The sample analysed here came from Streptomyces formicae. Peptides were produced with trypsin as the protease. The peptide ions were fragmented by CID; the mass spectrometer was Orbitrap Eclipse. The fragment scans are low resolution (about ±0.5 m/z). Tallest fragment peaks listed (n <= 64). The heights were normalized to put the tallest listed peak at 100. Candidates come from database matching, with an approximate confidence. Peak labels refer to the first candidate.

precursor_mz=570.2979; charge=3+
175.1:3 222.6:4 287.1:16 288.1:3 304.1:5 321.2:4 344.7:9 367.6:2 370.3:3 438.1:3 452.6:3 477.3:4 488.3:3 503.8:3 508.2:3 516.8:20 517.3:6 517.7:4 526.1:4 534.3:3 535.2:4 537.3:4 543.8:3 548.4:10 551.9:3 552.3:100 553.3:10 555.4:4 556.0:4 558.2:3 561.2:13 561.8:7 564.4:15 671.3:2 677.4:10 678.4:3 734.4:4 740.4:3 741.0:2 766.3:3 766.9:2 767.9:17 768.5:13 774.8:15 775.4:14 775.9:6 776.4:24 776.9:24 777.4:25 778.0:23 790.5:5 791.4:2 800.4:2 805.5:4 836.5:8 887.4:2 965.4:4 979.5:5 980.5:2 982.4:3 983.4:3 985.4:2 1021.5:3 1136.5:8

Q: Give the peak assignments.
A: y9^2 516.8, b12^2 767.9, y4^2 287.1, p-18^3 564.4, b3 548.4, b4 677.4, y5^2 344.7, b9 1136.5, y4-18 555.4, b6 805.5, b5 734.4, b2 477.3, y8^2 488.3, b4 iso1 678.4, y1 175.1, b8 1021.5

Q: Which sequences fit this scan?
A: [+304.2071]-TAAEGASEDELRR, probability 0.99